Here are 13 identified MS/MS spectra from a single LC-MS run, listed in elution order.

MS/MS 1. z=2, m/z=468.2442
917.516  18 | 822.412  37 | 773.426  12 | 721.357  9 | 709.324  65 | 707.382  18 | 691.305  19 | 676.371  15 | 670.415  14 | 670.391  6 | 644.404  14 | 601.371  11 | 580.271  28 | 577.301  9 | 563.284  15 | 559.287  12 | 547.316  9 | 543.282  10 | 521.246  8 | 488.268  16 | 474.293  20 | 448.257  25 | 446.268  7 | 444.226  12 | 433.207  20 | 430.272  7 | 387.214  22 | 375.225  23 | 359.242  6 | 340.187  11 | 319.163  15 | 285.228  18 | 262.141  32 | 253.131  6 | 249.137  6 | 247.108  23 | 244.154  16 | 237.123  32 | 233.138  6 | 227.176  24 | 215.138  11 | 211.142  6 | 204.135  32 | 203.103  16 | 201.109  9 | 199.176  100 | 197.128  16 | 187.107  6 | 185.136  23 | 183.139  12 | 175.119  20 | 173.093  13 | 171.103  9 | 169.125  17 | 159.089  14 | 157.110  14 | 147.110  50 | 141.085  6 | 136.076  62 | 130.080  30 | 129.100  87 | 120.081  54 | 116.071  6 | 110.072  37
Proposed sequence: LLEFNN[+0.9840]GK
How sure: 0.98
Other contenders: -
Modified residues: deamidation on N6
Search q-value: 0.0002
Observed mass: 934.474 Da
Order not shown by the fragments: none
Peak assignments: y6 (709.324), Imm-F (120.081), y1 (147.110), y7 (822.412), y2 (204.135), y5 (580.271), b2 (227.176), y4 (433.207), y6-H2O (691.305), y3 (319.163), y2-NH3 (187.107)

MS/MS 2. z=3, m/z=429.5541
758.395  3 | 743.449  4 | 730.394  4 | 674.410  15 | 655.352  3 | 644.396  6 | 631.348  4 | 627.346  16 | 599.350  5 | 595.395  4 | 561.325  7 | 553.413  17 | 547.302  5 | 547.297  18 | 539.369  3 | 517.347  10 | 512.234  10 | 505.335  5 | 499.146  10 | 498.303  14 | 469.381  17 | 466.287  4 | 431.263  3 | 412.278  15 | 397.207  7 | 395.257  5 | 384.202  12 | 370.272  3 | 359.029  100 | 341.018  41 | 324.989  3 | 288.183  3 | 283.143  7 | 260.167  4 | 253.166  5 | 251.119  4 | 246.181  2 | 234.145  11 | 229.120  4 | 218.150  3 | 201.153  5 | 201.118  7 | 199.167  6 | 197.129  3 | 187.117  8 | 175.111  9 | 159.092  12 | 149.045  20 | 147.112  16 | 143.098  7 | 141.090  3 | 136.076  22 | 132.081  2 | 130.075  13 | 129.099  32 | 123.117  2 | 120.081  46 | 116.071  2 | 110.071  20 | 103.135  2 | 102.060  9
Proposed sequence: IRLDEFDYSK at M+1
How sure: 0.95
Other contenders: -
Modified residues: none
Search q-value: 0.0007
Observed mass: 1285.640 Da (M+1 peak)
Order not shown by the fragments: I1-D4
Peak assignments: Imm-F (120.081), Imm-Y (136.076), b5 (627.346), y1 (147.112), b4 (498.303), y2 (234.145), y4 (512.234), y3 (397.207), b2-NH3 (253.166), a5 (599.350)

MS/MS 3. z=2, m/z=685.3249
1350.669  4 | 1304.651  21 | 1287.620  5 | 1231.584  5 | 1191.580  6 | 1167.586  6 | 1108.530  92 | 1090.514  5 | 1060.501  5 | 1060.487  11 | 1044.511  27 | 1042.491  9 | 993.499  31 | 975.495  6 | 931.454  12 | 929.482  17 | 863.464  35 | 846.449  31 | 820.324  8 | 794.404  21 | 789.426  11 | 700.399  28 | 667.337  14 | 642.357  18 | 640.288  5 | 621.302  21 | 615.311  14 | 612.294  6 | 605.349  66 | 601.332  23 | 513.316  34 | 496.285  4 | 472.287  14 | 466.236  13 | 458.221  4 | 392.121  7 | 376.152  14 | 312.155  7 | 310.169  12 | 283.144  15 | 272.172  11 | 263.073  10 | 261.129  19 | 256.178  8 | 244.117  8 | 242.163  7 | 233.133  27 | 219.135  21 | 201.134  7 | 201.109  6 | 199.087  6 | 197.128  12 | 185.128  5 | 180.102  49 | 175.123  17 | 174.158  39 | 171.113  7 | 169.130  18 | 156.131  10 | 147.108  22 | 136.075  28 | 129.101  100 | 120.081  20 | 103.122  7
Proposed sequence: LM[+15.9949]DEYVESLPR at M+2
How sure: 0.90
Other contenders: -
Modified residues: oxidation on M2
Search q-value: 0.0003
Observed mass: 1368.635 Da (M+2 peak)
Order not shown by the fragments: L1-M2, S8-L9, P10-R11
Peak assignments: y7 (863.464), Imm-Y (136.075), y6 (700.399), a2 (233.133), y5 (601.332), b2 (261.129), b3 (376.152), y4 (472.287), b2-CH4SO (197.128), y2 (272.172), b3-CH4SO (312.155), y9-NH3 (1090.514)

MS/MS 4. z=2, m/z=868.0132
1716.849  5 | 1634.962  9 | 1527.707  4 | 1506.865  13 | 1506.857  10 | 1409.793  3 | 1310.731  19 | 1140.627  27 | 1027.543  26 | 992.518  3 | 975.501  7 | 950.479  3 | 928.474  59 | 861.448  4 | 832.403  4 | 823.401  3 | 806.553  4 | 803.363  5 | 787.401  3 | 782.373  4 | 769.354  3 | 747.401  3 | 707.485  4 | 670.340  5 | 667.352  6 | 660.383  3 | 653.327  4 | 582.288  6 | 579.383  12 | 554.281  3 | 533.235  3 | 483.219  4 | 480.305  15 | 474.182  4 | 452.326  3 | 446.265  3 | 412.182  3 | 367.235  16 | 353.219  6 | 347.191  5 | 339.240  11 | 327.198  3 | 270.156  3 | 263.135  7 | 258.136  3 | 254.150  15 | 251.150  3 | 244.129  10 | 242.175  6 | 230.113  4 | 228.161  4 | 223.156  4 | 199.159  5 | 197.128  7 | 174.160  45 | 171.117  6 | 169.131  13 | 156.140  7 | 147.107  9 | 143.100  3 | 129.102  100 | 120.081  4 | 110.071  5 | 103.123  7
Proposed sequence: VKPVGIIVPNEAAVAEK at M+1
How sure: 0.99
Other contenders: -
Modified residues: none
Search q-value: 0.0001
Observed mass: 1734.012 Da (M+1 peak)
Order not shown by the fragments: G5-I6, P9-A13, A15-K17
Peak assignments: y1-H2O (129.102), y9 (928.474), y11 (1140.627), y10 (1027.543), y13 (1310.731), int. PVGI (367.235), int. PVG (254.150), y15 (1506.857), y16 (1634.962), int. PNEAAV (582.288), y3 (347.191), b8 (806.553), int. PNEAA (483.219), b7 (707.485), y14 (1409.793), int. PNEA (412.182), y4 (446.265)

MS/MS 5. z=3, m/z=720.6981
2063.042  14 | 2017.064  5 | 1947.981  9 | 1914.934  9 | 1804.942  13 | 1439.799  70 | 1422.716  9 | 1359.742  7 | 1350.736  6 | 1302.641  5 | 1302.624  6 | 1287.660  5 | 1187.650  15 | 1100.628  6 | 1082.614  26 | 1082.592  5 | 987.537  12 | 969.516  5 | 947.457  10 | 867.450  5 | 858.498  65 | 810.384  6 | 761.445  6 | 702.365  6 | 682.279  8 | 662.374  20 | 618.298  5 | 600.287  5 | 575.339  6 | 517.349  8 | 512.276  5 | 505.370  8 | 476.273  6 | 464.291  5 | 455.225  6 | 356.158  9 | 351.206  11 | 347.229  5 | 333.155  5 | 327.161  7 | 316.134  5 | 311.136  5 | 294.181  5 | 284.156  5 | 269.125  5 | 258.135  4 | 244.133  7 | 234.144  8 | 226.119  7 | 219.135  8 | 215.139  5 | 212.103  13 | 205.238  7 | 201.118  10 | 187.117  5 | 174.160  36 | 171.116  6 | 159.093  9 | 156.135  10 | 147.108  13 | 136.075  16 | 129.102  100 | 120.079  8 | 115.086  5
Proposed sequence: PNGSPNDKYSLEPVSVELSK
How sure: 0.99
Other contenders: -
Modified residues: none
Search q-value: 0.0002
Observed mass: 2159.072 Da
Order not shown by the fragments: P5-D7, S19-K20
Peak assignments: y1-H2O (129.102), y8 (858.498), y10-H2O (1082.614), y6 (662.374), Imm-Y (136.075), y11 (1187.650), y19 (2063.042), y16 (1804.942), b2 (212.103), y9 (987.537), b4 (356.158), b7 (682.279), y2 (234.144), y4 (476.273), y5 (575.339), y12 (1350.736), y7 (761.445), int. PNDK (455.225), y10 (1100.628), b8 (810.384), y3 (347.229), int. PVSVE (512.276), y9-H2O (969.516), b3 (269.125)

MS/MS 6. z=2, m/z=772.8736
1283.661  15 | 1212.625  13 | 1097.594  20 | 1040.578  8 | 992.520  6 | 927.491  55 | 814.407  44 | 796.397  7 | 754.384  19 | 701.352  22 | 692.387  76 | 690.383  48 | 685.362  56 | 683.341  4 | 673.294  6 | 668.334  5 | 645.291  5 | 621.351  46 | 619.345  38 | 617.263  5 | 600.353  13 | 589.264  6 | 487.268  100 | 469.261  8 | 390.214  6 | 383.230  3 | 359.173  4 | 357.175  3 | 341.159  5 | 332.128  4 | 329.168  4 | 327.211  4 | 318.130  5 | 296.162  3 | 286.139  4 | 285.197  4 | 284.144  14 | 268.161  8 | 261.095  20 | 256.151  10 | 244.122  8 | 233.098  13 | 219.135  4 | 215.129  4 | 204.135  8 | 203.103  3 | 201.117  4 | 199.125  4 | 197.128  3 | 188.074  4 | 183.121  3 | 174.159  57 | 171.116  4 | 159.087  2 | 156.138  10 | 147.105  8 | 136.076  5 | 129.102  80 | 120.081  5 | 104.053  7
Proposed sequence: MEADGLIEPVAQDR at M+1
How sure: 0.99
Other contenders: -
Modified residues: none
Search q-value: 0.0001
Observed mass: 1543.733 Da (M+1 peak)
Order not shown by the fragments: M1-E2, P9-R14
Peak assignments: y6 (685.362), y8 (927.491), y7 (814.407), y10 (1097.594), y12 (1283.661), a2 (233.098), y11 (1212.625), y9 (1040.578), y7-H2O (796.397), Imm-M (104.053), a6 (589.264), b6 (617.263), y6-NH3 (668.334), b3 (332.128), int. DGL (286.139), int. ADGL (357.175)

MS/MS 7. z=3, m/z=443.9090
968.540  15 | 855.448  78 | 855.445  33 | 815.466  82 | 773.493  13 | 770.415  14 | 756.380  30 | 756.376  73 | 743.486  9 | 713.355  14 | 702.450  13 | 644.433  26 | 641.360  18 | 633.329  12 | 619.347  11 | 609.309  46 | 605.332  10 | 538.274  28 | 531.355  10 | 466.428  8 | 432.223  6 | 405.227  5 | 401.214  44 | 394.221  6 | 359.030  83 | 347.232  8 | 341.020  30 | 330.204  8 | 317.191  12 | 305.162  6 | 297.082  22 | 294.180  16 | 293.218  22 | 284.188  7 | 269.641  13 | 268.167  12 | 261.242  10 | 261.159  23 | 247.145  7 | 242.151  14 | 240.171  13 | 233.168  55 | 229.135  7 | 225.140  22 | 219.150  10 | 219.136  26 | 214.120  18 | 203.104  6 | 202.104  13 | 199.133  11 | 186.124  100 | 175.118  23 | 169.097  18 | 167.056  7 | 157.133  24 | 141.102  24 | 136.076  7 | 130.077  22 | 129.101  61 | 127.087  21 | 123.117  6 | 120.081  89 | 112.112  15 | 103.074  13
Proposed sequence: NVFIVFAHPER at M+1
How sure: 0.99
Other contenders: -
Modified residues: none
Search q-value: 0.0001
Observed mass: 1328.705 Da (M+1 peak)
Order not shown by the fragments: N1-V2, P9-E10
Peak assignments: a2 (186.124), Imm-F (120.081), y7 (855.448), y5 (609.309), y3 (401.214), y6 (756.380), y4 (538.274), y1 (175.118), b2 (214.120), y8 (968.540), y4²⁺ (269.641), y5²⁺ (305.162)

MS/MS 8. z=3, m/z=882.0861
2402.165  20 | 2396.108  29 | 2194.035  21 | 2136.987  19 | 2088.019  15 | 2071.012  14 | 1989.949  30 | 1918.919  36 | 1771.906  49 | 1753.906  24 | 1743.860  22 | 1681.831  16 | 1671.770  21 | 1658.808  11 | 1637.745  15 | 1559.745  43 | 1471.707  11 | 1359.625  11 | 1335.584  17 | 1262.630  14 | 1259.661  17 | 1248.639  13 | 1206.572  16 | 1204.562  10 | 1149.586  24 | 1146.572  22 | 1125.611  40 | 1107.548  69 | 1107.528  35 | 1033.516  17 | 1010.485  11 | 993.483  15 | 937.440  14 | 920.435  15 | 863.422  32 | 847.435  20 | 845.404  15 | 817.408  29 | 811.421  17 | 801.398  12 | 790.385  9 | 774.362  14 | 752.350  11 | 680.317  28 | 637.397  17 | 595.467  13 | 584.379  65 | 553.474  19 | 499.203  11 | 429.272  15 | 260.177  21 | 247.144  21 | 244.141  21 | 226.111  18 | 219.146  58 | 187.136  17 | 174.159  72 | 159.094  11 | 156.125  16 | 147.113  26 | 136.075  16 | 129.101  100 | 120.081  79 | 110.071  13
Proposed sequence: VFSN[+0.9840]GFAYNYSEHPELSDPQVLK at M+2
How sure: 0.85
Other contenders: -
Modified residues: deamidation on N4
Observed mass: 2643.236 Da (M+2 peak)
Order not shown by the fragments: V1-F2, S3-N4, G5-F6, Y8-H13, P14-D18, P19-L22
Peak assignments: y1-H2O (129.101), Imm-F (120.081), y5 (584.379), a2 (219.146), y10 (1125.611), y16 (1918.919), y17 (1989.949), y21 (2396.108), y1 (147.113), b2 (247.144), y19 (2194.035), Imm-Y (136.075), Imm-H (110.071)

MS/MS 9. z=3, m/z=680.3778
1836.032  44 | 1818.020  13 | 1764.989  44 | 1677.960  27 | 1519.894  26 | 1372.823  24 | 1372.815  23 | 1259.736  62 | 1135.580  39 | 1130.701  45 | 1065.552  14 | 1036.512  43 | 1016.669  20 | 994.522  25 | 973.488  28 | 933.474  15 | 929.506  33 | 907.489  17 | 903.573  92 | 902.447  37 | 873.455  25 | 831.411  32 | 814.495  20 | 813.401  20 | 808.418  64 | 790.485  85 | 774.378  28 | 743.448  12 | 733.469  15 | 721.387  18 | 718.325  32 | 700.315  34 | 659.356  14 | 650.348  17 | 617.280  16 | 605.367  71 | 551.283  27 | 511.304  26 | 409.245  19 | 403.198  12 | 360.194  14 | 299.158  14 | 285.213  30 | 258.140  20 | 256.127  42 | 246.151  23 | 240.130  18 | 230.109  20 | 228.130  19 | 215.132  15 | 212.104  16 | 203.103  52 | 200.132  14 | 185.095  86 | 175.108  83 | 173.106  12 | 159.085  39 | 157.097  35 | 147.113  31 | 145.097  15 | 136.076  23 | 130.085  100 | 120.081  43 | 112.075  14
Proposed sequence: TTASGTFLENIIGKPVYVK at M+1
How sure: 0.99
Other contenders: -
Modified residues: none
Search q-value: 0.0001
Observed mass: 2038.112 Da (M+1 peak)
Order not shown by the fragments: G5-T6, P15-V16, Y17-V18
Peak assignments: y1-NH3 (130.085), y8 (903.573), b2-H2O (185.095), y7 (790.485), a2 (175.108), y5 (605.367), y11 (1259.736), b2 (203.103), y10 (1130.701), y17 (1836.032), y16 (1764.989), Imm-F (120.081), b3-H2O (256.127), b11 (1135.580), y1 (147.113), y15 (1677.960), y13 (1519.894), y12 (1372.823), y4-NH3²⁺ (246.151), Imm-Y (136.076), y9 (1016.669), y3 (409.245), y6 (733.469), int. PVY (360.194), y17-H2O (1818.020)

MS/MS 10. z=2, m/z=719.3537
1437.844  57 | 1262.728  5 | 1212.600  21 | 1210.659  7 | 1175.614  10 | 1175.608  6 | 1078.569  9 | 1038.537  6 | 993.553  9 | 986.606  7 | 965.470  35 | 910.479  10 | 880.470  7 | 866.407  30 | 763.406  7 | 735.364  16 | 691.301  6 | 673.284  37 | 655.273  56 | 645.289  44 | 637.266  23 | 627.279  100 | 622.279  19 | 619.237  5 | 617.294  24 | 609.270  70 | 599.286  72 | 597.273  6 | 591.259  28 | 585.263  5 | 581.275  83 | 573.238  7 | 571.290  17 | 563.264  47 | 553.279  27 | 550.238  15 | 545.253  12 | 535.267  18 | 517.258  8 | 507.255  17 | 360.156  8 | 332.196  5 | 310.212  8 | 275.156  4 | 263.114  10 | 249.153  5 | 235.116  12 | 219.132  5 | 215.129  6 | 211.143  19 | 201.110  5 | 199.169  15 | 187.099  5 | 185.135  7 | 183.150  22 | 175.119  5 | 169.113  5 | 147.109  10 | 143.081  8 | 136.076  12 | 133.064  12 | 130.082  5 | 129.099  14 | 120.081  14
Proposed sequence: DFPIVMLN[+0.9840]STGSR
How sure: 0.90
Other contenders: -
Modified residues: deamidation on N8
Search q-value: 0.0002
Observed mass: 1436.693 Da
Order not shown by the fragments: D1-F2, S9-S12
Peak assignments: y9 (965.470), y8 (866.407), y6 (622.279), y5 (507.255), y7 (735.364), Imm-F (120.081), y10 (1078.569), b3 (360.156), y11 (1175.608), y1 (175.119)

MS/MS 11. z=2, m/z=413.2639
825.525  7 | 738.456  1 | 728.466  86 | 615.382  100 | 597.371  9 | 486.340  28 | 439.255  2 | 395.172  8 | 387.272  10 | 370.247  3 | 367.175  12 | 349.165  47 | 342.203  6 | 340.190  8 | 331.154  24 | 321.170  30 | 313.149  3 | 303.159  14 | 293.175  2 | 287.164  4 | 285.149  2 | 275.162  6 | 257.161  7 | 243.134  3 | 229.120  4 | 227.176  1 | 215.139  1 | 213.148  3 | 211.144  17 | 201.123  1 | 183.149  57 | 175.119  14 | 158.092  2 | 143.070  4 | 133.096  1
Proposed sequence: PLEVIVR
How sure: 0.99
Other contenders: -
Modified residues: none
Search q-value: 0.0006
Observed mass: 824.513 Da
Peptide ends: one end was not made by the enzyme
Order not shown by the fragments: I5-V6
Peak assignments: y5 (615.382), y6 (728.466), a2 (183.149), y4 (486.340), b2 (211.144), y1 (175.119), y3 (387.272), y5-H2O (597.371), b3 (340.190), prec (825.525), y2-NH3 (257.161), int. LEV (342.203), int. EV (229.120), int. LE (243.134), y3-NH3 (370.247), b4 (439.255), y1-NH3 (158.092), int. LE-CO (215.139), int. EV-CO (201.123)

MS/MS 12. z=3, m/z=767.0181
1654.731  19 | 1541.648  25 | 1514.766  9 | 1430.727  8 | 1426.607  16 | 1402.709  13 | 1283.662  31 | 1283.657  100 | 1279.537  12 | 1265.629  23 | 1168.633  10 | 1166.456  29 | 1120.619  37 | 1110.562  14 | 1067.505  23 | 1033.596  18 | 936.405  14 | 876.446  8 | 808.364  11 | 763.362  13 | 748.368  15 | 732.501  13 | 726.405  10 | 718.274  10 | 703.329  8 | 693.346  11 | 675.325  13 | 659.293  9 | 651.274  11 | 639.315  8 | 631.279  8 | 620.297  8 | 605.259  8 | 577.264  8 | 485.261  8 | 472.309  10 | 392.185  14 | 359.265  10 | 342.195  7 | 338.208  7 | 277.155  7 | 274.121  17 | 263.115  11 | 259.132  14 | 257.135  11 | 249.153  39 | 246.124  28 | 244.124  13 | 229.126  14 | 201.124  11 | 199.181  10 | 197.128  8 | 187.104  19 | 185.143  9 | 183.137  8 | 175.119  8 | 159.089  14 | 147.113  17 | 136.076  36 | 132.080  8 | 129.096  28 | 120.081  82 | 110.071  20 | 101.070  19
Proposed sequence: SWQQIIDFIDDQHDSYMR at M+2
How sure: 0.90
Other contenders: -
Modified residues: none
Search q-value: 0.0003
Observed mass: 2298.032 Da (M+2 peak)
Order not shown by the fragments: S1-W2, Q3-I5, Q12-M17
Peak assignments: Imm-F (120.081), Imm-Y (136.076), y9 (1166.456), a2 (246.124), y12 (1541.648), Imm-H (110.071), Imm-Q (101.070), y13 (1654.731), b2 (274.121), y11 (1426.607), y7 (936.405), Imm-W (159.089), y10 (1279.537), y10-H2O²⁺ (631.279), y1 (175.119)

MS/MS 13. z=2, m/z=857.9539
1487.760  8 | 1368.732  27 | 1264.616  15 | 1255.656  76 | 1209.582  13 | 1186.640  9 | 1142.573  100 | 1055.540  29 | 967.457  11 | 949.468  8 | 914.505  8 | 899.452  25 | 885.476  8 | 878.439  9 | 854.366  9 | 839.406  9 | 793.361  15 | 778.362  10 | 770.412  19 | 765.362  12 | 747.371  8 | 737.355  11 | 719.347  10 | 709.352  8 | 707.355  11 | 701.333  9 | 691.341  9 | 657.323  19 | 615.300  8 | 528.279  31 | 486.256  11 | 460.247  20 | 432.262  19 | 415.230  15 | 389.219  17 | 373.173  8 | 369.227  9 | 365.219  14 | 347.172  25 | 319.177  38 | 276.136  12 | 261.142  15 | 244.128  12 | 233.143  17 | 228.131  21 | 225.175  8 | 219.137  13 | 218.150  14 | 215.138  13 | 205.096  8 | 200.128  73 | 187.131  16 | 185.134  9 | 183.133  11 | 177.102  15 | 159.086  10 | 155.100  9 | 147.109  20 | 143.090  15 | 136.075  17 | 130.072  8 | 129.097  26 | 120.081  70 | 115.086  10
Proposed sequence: AAGFLLSK[+27.9949]ELEYFAK
How sure: 0.90
Other contenders: -
Modified residues: formylation on K8
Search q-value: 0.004
Observed mass: 1713.893 Da
Order not shown by the fragments: A1-F4, A14-K15
Peak assignments: y9 (1142.573), y10 (1255.656), Imm-F (120.081), a4 (319.177), y4 (528.279), y8 (1055.540), y11 (1368.732), b4 (347.172), y7 (899.452), y5 (657.323), y6 (770.412), int. AGFL (389.219), Imm-Y (136.075), int. GF-CO (177.102), y3 (365.219), y2 (218.150), int. AGF (276.136), int. SK[+27.9949] (244.128), int. LSK[+27.9949]E (486.256), a2 (115.086), int. SK[+27.9949]E (373.173), int. GF (205.096)

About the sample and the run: Peptides were generated by digestion with trypsin.